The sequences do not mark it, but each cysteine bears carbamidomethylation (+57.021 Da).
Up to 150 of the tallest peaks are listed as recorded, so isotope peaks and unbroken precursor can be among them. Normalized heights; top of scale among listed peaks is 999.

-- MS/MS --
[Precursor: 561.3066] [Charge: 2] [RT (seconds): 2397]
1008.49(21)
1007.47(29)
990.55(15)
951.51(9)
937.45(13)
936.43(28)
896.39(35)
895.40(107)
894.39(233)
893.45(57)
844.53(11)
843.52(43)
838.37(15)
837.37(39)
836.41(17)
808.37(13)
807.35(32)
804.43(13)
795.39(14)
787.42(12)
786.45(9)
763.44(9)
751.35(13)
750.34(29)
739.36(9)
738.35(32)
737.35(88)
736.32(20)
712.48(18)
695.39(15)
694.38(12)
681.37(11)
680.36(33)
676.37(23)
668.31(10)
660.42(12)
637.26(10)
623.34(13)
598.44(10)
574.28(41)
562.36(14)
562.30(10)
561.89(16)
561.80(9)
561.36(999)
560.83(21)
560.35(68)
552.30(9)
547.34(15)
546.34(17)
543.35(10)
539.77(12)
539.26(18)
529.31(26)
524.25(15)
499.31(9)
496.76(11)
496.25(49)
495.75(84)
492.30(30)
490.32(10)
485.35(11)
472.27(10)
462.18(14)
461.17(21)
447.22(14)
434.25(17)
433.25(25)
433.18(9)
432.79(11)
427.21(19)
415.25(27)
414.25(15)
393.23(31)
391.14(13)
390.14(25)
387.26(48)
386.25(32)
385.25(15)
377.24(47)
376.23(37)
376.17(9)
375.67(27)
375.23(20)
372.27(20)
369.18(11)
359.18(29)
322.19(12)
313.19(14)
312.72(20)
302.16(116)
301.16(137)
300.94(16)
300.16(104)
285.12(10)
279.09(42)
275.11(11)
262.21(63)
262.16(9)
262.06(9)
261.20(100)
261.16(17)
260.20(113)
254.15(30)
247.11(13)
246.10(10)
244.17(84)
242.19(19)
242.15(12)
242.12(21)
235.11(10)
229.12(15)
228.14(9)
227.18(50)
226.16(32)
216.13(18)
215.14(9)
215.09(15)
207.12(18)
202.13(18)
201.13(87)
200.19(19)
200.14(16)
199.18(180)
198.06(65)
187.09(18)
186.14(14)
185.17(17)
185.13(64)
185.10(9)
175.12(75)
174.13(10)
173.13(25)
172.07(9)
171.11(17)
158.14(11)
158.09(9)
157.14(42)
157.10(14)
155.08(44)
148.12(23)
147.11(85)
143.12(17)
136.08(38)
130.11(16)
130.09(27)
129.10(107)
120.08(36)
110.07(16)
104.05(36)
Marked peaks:
- y_1, 147.11
- y_2, 244.17
- y_3, 372.27
- y_4, 485.35
- y_5, 598.44
- y_6, 712.48
- y_7, 843.52
- b_2, 279.09
- b_5, 637.26
- y_1-18, 129.10
- y_1-17, 130.09
- y_2-18, 226.16
- b_2-64, 215.09
- precursor-64^2, 529.31
- precursor-18^2, 552.30
- immonium M, 104.05
- y_1-18+i, 130.11
- y_1+i, 148.12
- y_7+i, 844.53
Peptide: M[Oxidation]MMNLLKPK
P(correct): 45%
Other possibilities: MM[Oxidation]MNLLKPK (prob. 45%)
Localization is not certain.
Source protein: Ribonuclease J (rnjB, A0A1D2KR52)

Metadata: Sample conditions: material: bacterial cells; medium: meat simulation medium; time: exponential growth phase. Cleaved with trypsin. Data were collected with HCD fragmentation on Q Exactive HF-X.